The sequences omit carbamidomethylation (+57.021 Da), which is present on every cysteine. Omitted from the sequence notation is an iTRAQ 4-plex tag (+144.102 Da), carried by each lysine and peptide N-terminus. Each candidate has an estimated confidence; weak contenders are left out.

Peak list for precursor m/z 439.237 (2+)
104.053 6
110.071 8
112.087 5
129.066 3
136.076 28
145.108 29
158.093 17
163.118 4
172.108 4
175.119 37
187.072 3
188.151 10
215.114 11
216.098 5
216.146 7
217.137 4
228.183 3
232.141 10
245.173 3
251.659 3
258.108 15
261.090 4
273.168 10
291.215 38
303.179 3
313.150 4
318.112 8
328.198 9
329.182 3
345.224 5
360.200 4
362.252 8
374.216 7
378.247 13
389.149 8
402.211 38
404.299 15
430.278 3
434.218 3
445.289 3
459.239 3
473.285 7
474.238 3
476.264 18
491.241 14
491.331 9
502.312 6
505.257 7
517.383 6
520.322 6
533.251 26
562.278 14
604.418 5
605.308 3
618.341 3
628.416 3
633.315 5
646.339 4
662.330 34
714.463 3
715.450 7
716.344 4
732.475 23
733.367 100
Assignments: {"175.119": "y1", "232.141": "y2", "345.224": "y3", "476.264": "y4", "605.308": "y5", "662.330": "y6", "216.146": "b1", "273.168": "b2", "402.211": "b3", "533.251": "b4", "646.339": "b5", "158.093": "y1-NH3", "215.114": "y2-NH3", "328.198": "y3-NH3", "459.239": "y4-NH3", "188.151": "a1", "245.173": "a2", "374.216": "a3", "505.257": "a4", "618.341": "a5", "318.112": "GEM internal", "104.053": "immonium M", "112.087": "immonium R-NH3", "145.108": "whole tag"}
Top candidate: AGEMLGR
P(correct): 0.99
Competing matches: nothing close
Formula: C33[13C]3H64N11[15N]O11S | Theoretical neutral mass: 876.4609 Da | Matched intensity: 43% | Backbone bonds with an ion: 6 of 6 | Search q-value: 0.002 | Protein match: N-acetyl-D-glucosamine kinase (Nagk, Q9QZ08) | Taxon: Mus musculus

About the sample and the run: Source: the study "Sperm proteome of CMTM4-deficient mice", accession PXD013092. The biological source of the sample is Mus musculus. Sample conditions: material: sperm; itraq mix: Cmtm4 knockout and wild type. The proteins underwent trypsin digestion. Acquisition was done on Q Exactive.